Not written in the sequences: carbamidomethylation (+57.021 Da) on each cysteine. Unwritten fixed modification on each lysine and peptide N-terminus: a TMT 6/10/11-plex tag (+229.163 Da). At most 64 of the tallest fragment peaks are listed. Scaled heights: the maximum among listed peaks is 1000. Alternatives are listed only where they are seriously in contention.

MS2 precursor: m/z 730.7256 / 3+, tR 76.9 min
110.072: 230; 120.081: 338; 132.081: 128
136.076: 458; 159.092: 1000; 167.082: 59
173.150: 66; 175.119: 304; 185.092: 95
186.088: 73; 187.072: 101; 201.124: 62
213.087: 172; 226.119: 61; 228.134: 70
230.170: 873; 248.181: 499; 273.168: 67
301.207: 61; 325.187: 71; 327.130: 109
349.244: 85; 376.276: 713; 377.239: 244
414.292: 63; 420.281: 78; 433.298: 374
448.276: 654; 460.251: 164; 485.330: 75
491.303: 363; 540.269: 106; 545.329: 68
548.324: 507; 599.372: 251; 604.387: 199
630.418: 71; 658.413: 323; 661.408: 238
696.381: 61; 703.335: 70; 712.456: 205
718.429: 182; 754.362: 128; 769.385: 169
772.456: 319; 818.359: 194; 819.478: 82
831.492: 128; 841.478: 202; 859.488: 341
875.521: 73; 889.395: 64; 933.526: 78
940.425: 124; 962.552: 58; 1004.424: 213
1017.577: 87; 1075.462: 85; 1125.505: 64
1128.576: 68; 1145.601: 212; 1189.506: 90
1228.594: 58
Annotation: [(376.276, "y1"), (491.303, "y2"), (604.387, "y3"), (718.429, "y4"), (819.478, "y5"), (933.526, "y6"), (1145.601, "y8"), (377.239, "b1"), (448.276, "b2"), (545.329, "b3"), (658.413, "b4"), (772.456, "b5"), (859.488, "b6"), (1128.576, "y8-NH3"), (841.478, "b6-H2O"), (349.244, "a1"), (420.281, "a2"), (630.418, "a4"), (831.492, "a6"), (185.092, "internal PD-CO"), (213.087, "internal PD"), (228.134, "internal LN"), (325.187, "internal PLN"), (327.130, "internal PDN"), (120.081, "imm F"), (159.092, "imm W"), (230.170, "whole tag")]
Ranked matches:
- FAPLNSWPDNTNLDK | 0.99
Monoisotopic mass: 2189.1523 Da; Precursor mass error: +1.2 ppm; Explained intensity: 56%; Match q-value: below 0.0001; From protein: Catalase-peroxidase (katG, Q31MN3); Location: 116-130; Protein's organism: Synechococcus elongatus; Precursor neutral mass: 2189.155 Da; Order not shown by the fragments: P8-D9

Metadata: The sample was sourced from Synechococcus elongatus PCC 7942 = FACHB-805. The proteins were cleaved with trypsin.